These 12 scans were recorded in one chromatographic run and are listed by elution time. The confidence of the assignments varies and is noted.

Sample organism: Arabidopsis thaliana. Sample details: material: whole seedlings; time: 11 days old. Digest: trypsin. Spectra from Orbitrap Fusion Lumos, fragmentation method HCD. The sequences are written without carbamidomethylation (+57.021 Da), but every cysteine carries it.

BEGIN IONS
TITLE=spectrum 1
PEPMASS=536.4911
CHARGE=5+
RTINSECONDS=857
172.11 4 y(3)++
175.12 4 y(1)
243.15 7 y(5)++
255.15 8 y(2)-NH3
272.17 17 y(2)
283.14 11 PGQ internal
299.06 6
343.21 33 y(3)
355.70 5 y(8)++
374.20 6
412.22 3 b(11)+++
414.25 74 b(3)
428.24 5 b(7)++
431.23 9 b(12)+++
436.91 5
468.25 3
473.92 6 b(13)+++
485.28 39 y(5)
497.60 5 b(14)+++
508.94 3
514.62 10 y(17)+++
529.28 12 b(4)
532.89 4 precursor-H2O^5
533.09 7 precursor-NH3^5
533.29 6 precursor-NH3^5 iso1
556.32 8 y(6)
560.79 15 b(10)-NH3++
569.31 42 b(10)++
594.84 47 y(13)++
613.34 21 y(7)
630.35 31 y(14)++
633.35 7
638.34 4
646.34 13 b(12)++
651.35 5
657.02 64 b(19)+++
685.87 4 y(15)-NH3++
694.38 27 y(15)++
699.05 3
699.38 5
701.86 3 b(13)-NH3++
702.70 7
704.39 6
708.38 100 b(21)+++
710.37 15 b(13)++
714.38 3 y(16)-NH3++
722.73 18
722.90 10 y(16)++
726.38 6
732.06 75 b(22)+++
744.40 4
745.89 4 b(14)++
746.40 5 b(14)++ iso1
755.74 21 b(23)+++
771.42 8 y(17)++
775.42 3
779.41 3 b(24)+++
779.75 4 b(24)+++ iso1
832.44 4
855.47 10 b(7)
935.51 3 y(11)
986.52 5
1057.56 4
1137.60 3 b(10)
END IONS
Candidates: {"RKEDTPKPGQPGQAPRPAGPGAAAAPR": "firm"}

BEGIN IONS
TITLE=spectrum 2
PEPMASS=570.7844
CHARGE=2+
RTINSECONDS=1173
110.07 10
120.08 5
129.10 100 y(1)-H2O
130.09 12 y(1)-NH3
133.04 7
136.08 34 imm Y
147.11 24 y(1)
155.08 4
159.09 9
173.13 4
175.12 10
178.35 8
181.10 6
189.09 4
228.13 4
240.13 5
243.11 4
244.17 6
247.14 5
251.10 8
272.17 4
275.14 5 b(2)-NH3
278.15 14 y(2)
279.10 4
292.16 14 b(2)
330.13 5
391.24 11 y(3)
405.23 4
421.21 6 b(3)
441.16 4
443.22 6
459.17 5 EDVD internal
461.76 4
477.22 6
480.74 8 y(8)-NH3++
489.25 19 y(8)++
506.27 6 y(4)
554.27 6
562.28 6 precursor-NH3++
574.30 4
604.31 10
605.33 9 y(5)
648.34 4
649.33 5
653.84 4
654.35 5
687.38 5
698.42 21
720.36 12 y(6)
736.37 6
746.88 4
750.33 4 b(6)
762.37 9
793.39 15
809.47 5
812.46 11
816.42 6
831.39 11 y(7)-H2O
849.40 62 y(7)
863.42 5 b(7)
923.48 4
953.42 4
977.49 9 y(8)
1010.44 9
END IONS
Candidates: {"YKEDVDLMK": "firm"}

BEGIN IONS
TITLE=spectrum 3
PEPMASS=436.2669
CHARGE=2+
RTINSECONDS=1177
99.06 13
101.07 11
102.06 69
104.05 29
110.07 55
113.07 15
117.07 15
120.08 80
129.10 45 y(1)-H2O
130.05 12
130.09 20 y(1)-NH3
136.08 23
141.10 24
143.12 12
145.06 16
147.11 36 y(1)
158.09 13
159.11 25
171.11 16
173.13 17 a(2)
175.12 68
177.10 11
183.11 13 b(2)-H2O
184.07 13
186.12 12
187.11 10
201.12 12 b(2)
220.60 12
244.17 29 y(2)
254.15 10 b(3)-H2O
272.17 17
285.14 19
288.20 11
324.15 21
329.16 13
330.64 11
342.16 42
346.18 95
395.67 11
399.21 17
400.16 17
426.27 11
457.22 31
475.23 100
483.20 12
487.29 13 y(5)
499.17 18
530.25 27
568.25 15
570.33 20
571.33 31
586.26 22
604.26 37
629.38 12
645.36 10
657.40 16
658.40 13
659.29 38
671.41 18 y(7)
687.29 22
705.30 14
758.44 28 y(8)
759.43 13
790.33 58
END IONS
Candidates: {"LSALAATPK": "good"}

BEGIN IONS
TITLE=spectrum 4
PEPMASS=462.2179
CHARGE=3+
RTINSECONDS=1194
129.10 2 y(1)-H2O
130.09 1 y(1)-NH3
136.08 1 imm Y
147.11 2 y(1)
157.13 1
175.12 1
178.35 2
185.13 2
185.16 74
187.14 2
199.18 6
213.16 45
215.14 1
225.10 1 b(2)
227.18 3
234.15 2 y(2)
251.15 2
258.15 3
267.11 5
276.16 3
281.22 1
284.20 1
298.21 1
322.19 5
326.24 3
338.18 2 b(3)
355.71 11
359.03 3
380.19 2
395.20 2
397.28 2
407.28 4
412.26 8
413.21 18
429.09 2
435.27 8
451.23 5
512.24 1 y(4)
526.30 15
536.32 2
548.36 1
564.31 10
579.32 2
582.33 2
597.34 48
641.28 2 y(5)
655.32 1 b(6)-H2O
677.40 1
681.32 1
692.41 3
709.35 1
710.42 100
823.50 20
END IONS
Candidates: {"SHITFSAEYDSK": "good"}
Likely co-fragmented peptide: VLIALHEK (2+, m/z 461.79): 213.16: b(2), 276.16: y(2), 326.24: b(3), 397.28: b(4), 413.21: y(3), 526.30: y(4), 597.34: y(5), 710.42: y(6), 823.50: y(7)

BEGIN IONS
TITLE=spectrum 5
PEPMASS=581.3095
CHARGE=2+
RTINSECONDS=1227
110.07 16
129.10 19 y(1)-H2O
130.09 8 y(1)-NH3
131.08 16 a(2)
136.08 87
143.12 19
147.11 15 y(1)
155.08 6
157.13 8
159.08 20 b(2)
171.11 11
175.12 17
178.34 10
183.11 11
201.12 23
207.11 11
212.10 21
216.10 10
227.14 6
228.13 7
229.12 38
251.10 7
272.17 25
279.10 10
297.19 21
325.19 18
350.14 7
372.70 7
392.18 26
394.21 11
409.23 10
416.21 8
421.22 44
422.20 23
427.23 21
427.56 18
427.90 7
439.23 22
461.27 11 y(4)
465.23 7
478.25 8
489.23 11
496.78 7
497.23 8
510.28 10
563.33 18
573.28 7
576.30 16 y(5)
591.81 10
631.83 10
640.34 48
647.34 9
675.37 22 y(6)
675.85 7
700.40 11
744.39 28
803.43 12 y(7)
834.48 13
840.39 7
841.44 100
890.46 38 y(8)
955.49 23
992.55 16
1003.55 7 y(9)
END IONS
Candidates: {"SALSQVDSQVK": "good"}

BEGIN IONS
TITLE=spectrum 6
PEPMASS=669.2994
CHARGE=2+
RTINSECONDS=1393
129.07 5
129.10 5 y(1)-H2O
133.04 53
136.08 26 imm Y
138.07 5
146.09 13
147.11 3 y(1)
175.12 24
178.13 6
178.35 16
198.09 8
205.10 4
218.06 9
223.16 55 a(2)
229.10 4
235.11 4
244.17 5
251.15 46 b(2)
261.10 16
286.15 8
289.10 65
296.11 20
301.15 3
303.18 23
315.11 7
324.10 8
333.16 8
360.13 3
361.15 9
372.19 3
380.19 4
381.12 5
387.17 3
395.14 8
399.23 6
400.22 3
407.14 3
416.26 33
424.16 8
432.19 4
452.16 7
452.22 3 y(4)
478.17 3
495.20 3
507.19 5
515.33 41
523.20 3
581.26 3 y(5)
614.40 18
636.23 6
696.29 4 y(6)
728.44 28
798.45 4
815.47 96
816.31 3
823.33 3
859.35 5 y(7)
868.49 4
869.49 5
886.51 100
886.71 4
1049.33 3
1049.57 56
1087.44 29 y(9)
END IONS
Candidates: {"HLPMYDEMSSK": "firm"}
Likely co-fragmented peptide: AGCYASNVVIQR (2+, m/z 669.34): 129.07: b(2), 175.12: y(1), 289.10: b(3), 303.18: y(2), 416.26: y(3), 452.16: b(4), 515.33: y(4), 523.20: b(5), 614.40: y(5), 728.44: y(6), 815.47: y(7), 886.51: y(8), 1049.57: y(9)

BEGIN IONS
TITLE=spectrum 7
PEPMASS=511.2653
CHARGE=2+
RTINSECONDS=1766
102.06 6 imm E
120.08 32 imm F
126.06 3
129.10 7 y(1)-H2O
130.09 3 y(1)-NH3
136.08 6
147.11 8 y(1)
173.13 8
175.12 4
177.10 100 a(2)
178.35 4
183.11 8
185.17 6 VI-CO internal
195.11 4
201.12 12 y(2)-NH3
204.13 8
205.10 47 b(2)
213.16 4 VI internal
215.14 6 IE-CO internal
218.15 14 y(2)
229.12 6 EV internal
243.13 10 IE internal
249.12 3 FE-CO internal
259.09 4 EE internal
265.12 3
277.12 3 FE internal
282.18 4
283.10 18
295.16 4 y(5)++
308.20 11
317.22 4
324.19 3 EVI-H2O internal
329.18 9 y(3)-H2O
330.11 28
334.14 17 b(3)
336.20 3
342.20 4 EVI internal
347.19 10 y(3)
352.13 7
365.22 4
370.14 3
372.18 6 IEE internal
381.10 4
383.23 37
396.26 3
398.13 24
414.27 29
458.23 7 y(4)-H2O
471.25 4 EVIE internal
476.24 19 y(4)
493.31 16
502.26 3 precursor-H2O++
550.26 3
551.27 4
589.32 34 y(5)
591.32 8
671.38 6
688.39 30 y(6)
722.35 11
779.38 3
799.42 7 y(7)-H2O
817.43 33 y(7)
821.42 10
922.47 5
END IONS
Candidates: {"GFEVIEEAK": "firm"}

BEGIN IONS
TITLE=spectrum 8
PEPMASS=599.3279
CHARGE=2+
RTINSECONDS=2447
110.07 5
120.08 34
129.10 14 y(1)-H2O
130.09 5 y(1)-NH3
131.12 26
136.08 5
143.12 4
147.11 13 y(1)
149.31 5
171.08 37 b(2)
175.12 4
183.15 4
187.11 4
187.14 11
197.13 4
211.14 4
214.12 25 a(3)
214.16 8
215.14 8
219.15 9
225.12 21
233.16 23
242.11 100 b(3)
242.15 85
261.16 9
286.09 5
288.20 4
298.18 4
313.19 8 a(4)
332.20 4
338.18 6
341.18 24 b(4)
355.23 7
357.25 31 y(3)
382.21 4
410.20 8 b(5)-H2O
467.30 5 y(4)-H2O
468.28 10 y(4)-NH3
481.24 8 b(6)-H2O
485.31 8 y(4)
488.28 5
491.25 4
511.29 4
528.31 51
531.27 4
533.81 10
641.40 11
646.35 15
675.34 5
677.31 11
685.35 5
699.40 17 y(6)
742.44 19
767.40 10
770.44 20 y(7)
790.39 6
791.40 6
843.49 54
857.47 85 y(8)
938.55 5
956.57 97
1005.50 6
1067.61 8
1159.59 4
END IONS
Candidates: {"[+42.0106]-AGAVSAVDQPLK": "firm"}
Likely co-fragmented peptide: LQITTLPNGLK (2+, m/z 599.36): 242.15: b(2), 355.23: b(3), 528.31: y(5), 641.40: y(6), 742.44: y(7), 843.49: y(8)

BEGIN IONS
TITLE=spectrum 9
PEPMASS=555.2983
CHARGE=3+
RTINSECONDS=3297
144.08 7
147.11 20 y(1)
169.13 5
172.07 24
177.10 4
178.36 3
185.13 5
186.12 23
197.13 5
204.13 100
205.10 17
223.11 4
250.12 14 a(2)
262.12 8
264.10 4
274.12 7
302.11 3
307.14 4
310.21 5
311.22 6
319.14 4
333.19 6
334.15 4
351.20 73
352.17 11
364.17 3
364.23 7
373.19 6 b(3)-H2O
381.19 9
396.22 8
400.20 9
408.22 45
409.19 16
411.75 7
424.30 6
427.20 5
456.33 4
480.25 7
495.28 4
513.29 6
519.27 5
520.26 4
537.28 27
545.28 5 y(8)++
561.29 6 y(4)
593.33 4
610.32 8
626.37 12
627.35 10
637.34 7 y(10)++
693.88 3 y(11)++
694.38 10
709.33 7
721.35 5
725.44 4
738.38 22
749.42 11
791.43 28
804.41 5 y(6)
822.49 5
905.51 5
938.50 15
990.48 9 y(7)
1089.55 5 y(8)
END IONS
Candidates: {"NYLAIVWDKPWMK": "good"}

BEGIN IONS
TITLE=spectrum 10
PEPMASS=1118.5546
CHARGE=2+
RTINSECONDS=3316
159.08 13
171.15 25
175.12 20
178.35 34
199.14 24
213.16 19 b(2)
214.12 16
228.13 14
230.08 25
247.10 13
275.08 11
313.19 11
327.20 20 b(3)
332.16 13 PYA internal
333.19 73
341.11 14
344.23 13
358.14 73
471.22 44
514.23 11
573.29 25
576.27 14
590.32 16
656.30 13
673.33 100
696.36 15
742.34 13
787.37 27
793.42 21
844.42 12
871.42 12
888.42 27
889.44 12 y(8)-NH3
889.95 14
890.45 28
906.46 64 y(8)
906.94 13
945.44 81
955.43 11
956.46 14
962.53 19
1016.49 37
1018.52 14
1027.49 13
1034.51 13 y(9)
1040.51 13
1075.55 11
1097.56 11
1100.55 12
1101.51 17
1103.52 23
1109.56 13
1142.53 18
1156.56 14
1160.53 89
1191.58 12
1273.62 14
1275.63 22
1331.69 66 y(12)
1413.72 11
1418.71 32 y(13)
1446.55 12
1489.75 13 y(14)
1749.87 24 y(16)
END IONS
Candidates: {"VLNCPYASPSIQPDELFSAK": "good"}

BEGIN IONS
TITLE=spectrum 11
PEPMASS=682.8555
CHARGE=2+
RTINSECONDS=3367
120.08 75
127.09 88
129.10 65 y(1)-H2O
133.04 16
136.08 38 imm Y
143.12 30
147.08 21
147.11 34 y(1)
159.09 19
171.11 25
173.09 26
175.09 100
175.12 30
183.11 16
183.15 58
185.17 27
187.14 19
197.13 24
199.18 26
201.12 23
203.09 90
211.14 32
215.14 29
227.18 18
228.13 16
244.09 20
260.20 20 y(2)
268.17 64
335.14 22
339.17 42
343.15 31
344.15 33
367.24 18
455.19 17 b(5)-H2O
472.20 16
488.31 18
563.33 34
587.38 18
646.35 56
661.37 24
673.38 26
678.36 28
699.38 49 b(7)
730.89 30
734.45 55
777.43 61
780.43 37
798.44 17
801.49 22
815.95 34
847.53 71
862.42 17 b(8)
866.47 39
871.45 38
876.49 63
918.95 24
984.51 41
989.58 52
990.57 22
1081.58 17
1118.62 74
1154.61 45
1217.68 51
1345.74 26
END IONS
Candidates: {"[+42.0106]-ANSASLLYDQLK": "tentative", "MDGAVQTVYPRK": "speculative"}

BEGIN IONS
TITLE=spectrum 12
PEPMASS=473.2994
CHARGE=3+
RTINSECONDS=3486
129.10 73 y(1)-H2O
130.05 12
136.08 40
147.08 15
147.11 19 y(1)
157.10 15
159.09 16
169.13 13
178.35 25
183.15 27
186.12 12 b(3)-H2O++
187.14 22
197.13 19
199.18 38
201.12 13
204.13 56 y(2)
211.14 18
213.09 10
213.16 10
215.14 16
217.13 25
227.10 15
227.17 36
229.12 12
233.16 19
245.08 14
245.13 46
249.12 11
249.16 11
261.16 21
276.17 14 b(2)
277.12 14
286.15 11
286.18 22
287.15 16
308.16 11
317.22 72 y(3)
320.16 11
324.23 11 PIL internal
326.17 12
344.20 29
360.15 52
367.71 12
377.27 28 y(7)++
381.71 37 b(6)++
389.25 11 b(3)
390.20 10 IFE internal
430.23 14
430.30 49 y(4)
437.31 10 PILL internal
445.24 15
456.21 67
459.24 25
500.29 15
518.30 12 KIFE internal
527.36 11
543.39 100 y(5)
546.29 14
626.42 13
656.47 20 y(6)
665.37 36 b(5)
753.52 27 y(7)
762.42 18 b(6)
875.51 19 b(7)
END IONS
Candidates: {"FKIFEPILLLGK": "good"}